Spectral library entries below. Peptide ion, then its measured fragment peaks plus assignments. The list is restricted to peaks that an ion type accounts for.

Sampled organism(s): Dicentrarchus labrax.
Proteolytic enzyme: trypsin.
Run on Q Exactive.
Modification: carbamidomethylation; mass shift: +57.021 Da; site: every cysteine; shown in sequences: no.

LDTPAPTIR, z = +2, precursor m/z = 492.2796
- 86.097,100 "imm(L/I)"
- 486.304,66 "y4"
- 654.393,54 "y6"
- 229.118,42 "b2"
- 70.066,41 "imm(P)"
- 557.340,24 "y5"
- 74.061,21 "imm(T)"
- 201.123,19 "a2"
- 327.700,19 "y6++"
- 175.119,18 "y1"
- 169.097,15 "PA internal"
- 141.103,12 "PA-CO internal"
- 199.108,10 "TP internal"
- 369.219,10 "y7-H2O++"
- 217.082,9 "DT internal"
- 288.203,8 "y2"
- 181.097,8 "TP-H2O internal"
- 755.439,7 "y7"
- 330.166,6 "b3"
- 171.113,6 "TP-CO internal"
Confidence in the match: secure

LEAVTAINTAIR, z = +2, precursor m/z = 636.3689
- 859.499,100 "y8"
- 243.134,92 "b2"
- 314.171,67 "b3"
- 215.139,62 "a2"
- 1029.604,40 "y10"
- 758.451,39 "y7"
- 687.414,36 "y6"
- 574.330,25 "y5"
- 958.567,24 "y9"
- 143.118,19 "AV-CO internal"
- 228.134,18 "IN internal"
- 175.119,16 "y1"
- 171.113,11 "AV internal"
- 385.244,9 "VTAI internal"
Confidence in the match: secure

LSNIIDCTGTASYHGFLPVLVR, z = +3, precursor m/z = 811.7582
- 315.166,100 "b3"
- 900.564,94 "y8"
- 583.392,86 "y5"
- 1037.628,77 "y9"
- 175.119,59 "y1"
- 200.139,53 "NI-CO internal"
- 297.156,47 "b3-H2O"
- 202.082,46 "SN internal"
- 400.254,40 "a4"
- 428.250,38 "b4"
- 1288.723,36 "y11 iso1"
- 183.112,36 "b2-H2O"
- 1287.721,27 "y11"
- 201.123,26 "b2"
- 228.134,24 "NI internal"
- 173.128,24 "a2"
- 1359.755,22 "y12 iso1"
- 1003.509,21 "y18++"
- 213.159,21 "VL internal"
- 1200.687,20 "y10"
- 843.545,20 "y7"
- 696.474,20 "y6"
- 946.968,20 "y17++"
- 1516.822,19 "y14"
- 1358.756,16 "y12"
- 889.461,15 "y16++"
Confidence in the match: secure

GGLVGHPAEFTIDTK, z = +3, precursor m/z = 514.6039
- 1021.518,100 "y9"
- 110.072,95 "imm(H)"
- 248.160,65 "y2"
- 294.156,56 "VGH internal"
- 228.134,45 "b3"
- 129.102,35 "y1-H2O"
- 147.113,33 "y1"
- 120.081,31 "imm(F)"
- 130.086,22 "y1-NH3"
- 577.319,17 "y5"
- 298.139,16 "PAE internal"
- 115.050,16 "b2"
- 363.187,15 "y3"
- 511.260,13 "y9++"
- 724.386,13 "y6"
- 230.150,11 "y2-H2O"
Confidence in the match: secure